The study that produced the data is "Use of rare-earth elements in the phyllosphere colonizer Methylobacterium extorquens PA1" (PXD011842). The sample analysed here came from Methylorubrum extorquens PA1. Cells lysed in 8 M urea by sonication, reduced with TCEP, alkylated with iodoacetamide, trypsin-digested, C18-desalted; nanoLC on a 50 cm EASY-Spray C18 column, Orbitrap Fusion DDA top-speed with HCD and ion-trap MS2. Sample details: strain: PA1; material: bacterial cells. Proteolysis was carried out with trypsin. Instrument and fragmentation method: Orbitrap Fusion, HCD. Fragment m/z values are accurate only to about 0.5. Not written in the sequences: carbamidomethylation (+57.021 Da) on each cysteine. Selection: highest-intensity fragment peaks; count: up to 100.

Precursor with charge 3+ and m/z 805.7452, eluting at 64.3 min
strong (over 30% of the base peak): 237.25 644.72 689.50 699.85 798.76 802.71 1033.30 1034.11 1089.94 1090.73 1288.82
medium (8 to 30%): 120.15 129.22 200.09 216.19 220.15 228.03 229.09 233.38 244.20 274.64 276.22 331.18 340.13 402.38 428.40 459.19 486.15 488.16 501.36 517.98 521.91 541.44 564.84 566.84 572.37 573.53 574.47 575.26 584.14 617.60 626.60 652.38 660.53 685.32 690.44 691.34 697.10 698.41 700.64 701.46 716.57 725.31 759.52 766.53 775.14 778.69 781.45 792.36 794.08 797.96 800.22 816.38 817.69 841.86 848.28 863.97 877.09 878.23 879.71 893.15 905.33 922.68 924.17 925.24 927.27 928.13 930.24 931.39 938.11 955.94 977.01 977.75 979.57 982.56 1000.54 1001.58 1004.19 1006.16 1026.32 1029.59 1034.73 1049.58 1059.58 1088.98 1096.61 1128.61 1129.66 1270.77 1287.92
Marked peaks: 574.47 -> y5+; 689.50 -> y6+; 802.71 -> y7+; 1059.58 -> y9+; 1287.92 -> y11+; 644.72 -> y11++; 922.68 -> y16++; 331.18 -> b4+; 459.19 -> b5+; 572.37 -> b6+; 816.38 -> b8+; 1128.61 -> b11+; 564.84 -> b11++; 863.97 -> b16++; 982.56 -> b10-H2O+; 1000.54 -> b10+ or b19++; 690.44 -> y6+ 13C; 1129.66 -> b11+ 13C
Best hit: SGDAKLEDLAQPMEQIDGTLRK (firm)
Mods: none
Molecular formula: C101H171N29O37S
Mass error: +1.1 ppm
Explained intensity: 25%
Bonds covered: 9 of 21
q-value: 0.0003
Precursor neutral mass: 2414.214 Da
Stretches of unproven order: S1-A4, E7-D8, L9-Q11, P12-M13, E14-Q15, G18-K22